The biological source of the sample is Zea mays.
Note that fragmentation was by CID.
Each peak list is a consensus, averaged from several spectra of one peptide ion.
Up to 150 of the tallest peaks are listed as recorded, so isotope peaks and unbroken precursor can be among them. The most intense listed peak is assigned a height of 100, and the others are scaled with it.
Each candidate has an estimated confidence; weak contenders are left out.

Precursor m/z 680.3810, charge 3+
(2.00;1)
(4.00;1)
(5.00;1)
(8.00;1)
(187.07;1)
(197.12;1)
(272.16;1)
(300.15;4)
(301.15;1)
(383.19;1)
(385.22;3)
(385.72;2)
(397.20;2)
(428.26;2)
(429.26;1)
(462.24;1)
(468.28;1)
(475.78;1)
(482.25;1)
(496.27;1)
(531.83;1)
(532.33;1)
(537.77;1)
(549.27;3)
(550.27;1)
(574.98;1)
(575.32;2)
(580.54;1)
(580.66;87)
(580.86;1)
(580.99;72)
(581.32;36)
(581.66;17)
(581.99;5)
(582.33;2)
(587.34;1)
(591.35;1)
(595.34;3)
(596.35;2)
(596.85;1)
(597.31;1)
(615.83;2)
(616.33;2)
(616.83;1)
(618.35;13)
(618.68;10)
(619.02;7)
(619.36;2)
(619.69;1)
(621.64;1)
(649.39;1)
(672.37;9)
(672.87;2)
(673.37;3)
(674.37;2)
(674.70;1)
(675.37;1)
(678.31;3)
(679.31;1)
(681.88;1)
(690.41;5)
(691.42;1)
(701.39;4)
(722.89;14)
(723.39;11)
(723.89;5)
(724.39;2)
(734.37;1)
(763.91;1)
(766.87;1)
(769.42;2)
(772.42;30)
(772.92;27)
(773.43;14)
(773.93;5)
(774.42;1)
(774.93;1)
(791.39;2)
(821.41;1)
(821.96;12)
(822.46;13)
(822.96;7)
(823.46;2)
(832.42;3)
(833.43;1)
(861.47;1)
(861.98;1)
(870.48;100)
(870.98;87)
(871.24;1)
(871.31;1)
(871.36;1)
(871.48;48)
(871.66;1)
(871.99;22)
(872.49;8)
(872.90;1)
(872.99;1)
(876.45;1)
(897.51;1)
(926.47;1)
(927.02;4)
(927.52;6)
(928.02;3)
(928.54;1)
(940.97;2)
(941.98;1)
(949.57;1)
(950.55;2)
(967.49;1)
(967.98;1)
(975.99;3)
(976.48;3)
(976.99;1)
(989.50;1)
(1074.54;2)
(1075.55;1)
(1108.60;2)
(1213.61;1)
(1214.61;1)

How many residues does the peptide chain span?
The peptide has 18 residues.

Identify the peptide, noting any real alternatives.
GEIPVVTIRPSVIESTWR [0.99]

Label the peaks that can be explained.
187.07 b(2), 197.12 int(PV), 272.16 a(3), 300.15 b(3), 301.15 b(3) iso1, 397.20 b(4), 462.24 y(3), 468.28 a(5), 496.27 b(5), 549.27 y(4), 550.27 y(4) iso1, 575.32 b(11)++, 580.66 y(15)+++, 580.99 y(15)+++ iso1, 581.32 y(15)+++ iso2, 581.66 y(15)+++ iso3, 595.34 b(6), 615.83 y(10)++, 616.33 y(10)++ iso1, 616.83 y(10)++ iso2, 618.35 y(16)+++, 618.68 y(16)+++ iso1, 619.02 y(16)+++ iso2, 619.36 y(16)+++ iso3, 672.37 y(11)++, 672.87 y(11)++ iso1, 673.37 y(11)++ iso2, 674.37 prec-H2O+++, 674.70 prec-H2O+++ iso1, 678.31 y(5), 679.31 y(5) iso1, 722.89 y(12)++, 723.39 y(12)++ iso1, 723.89 y(12)++ iso2, 724.39 y(12)++ iso3, 763.91 y(13)-NH3++, 772.42 y(13)++, 772.92 y(13)++ iso1, 773.43 y(13)++ iso2, 773.93 y(13)++ iso3, 791.39 y(6), 821.96 y(14)++, 822.46 y(14)++ iso1, 822.96 y(14)++ iso2, 823.46 y(14)++ iso3, 861.47 y(15)-H2O++, 861.98 y(15)-H2O++ iso1, 870.48 y(15)++, 870.98 y(15)++ iso1, 927.02 y(16)++, 927.52 y(16)++ iso1, 928.02 y(16)++ iso2, 928.54 y(16)++ iso3, 1074.54 y(9), 1075.55 y(9) iso1, 1213.61 y(10)-NH3, 1214.61 y(10)-NH3 iso1